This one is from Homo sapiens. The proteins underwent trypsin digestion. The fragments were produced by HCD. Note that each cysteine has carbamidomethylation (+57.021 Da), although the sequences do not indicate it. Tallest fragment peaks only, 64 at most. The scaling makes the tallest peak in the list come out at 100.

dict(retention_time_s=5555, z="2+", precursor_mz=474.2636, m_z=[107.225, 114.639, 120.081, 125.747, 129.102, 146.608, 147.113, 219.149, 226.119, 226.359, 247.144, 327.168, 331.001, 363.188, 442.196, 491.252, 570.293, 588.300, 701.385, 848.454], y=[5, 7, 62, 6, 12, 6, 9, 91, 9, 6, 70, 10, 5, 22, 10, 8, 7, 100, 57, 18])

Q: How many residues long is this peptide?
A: Residue count: 8.

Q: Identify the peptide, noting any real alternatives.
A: VFLPQTDK
Confidence: 99%

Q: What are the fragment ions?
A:
147.113: y1
363.188: y3
491.252: y4
588.300: y5
701.385: y6
848.454: y7
247.144: b2
129.102: y1-H2O
570.293: y5-H2O
219.149: a2
226.119: int(PQ)
327.168: int(PQT)
442.196: int(PQTD)
120.081: imm F

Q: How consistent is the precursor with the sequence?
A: Calculated m/z 474.2635 implies an error of +0.3 ppm.

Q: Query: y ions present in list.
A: y1, y3, y4, y5, y6 and y7.

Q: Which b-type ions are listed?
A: b2.